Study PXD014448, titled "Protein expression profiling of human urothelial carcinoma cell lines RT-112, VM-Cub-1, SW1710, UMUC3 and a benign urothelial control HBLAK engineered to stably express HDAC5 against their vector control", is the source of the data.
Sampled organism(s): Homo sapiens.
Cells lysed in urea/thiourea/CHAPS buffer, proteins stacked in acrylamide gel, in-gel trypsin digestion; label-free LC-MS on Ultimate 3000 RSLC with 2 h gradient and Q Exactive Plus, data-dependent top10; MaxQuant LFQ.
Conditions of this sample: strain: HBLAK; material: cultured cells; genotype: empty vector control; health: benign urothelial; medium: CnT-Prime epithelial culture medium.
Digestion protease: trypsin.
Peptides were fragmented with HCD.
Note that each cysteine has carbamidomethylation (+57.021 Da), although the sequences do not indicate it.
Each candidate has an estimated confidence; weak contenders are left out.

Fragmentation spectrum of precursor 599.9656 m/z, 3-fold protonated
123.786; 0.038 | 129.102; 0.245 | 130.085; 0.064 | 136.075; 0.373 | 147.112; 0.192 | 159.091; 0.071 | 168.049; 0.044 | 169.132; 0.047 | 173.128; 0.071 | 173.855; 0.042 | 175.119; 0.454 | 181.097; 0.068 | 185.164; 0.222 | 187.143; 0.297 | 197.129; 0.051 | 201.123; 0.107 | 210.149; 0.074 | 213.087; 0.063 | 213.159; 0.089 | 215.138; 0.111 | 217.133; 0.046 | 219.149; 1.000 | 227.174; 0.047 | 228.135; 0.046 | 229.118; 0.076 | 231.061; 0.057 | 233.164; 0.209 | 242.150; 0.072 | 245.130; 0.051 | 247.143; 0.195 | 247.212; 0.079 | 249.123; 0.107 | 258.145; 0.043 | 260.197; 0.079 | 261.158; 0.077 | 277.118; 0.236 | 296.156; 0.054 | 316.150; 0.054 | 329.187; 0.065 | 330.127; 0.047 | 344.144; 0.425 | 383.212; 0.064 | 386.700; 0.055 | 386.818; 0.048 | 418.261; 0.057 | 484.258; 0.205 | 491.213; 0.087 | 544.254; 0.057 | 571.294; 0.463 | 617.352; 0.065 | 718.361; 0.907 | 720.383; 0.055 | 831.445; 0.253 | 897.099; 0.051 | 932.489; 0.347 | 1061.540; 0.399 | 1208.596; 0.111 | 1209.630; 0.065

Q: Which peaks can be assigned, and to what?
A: y1 at 175.119, y3 at 383.212, y4 at 484.258, y5 at 571.294, y6 at 718.361, y7 at 831.445, y8 at 932.489, y9 at 1061.540, y10 at 1208.596, b2 at 247.143, a2 at 219.149, internal TI-28 at 187.143, internal TI-18 at 197.129, internal DL-28 at 201.123, internal TI at 215.138, internal DL at 229.118, internal DD at 231.061, internal LF-28 at 233.164, internal FE-28 at 249.123, internal LF at 261.158, internal FE at 277.118, internal VDD at 330.127, internal DDL at 344.144, internal DDLF at 491.213

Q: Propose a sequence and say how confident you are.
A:
  FVDDLFETIFSTAHR, secure